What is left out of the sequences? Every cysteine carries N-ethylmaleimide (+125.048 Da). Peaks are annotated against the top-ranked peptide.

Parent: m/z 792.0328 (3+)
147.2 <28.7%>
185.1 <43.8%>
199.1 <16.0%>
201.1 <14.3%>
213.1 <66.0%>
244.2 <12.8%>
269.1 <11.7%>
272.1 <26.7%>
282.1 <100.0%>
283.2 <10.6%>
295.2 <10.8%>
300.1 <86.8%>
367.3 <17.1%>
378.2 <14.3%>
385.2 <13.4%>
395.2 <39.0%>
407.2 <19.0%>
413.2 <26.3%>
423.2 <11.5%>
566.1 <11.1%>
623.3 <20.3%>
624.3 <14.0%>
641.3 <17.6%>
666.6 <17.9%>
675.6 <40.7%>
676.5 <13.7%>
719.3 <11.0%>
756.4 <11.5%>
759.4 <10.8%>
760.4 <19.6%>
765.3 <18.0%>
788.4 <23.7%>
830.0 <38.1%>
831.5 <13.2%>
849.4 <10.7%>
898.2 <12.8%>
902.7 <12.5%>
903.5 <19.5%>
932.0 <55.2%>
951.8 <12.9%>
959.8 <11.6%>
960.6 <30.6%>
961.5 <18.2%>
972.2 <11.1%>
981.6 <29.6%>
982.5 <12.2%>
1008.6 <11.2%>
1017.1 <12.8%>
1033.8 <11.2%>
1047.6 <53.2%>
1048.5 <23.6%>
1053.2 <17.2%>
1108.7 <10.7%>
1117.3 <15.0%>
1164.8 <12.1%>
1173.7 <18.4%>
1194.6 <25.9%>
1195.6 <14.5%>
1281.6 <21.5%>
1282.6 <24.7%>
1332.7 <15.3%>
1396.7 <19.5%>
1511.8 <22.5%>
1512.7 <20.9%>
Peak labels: 147.2 is y1 +K, 407.2 is y3 +FL, 623.3 is y5 +SE, 760.4 is y6 +H, 831.5 is y7 +A, 960.6 is y8 +E, 1047.6 is y9 +S, 1194.6 is y10 +F, 1281.6 is y11 +S, 641.3 is y11++, 1396.7 is y12 +D, 1511.8 is y13 +D, 756.4 is y13++, 830.0 is y14++ +F, 903.5 is y15++ +F, 932.0 is y16++ +G, 981.6 is y17++ +V, 1117.3 is y20++ +ASI, 213.1 is b2 +[Delta:H(2)C(2)]-DA, 300.1 is b3 +S, 413.2 is b4 +I, 282.1 is b3-H2O, 395.2 is b4-H2O, 185.1 is a2, 272.1 is a3, 385.2 is a4, 961.5 is y8 iso1, 1048.5 is y9 iso1, 1195.6 is y10 iso1, 1512.7 is y13 iso1
Peptide: [Delta:H(2)C(2)]-DASIVGFFDDSFSEAHSEFLK
Certainty: 85%
Share of listed intensity explained: 65% | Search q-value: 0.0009 | Protein: Protein disulfide-isomerase A3 (PDIA3, P30101) | Protein's organism: Homo sapiens

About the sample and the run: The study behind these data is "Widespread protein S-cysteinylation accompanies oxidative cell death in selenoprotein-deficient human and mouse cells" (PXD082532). The study's record names Homo sapiens and Mus musculus. The study asks whether disrupting selenocysteine metabolism upstream of GPX4 drives oxidative cell death, measuring protein S-cysteinylation. PSTK-knockout human HT-1080 cells and Txnrd1-knockout mouse Pfa1 cells were treated with or without buthionine sulfoximine to deplete glutathione, in the presence of liproxstatin-1, and cysteinylated, NEM-capped and unmodified cysteines were quantified in the same run. The proteins were cleaved with trypsin. The mass spectrometer used was Orbitrap Fusion Lumos, with HCD as the fragmentation method. Expect fragment mass errors of up to 0.5 m/z.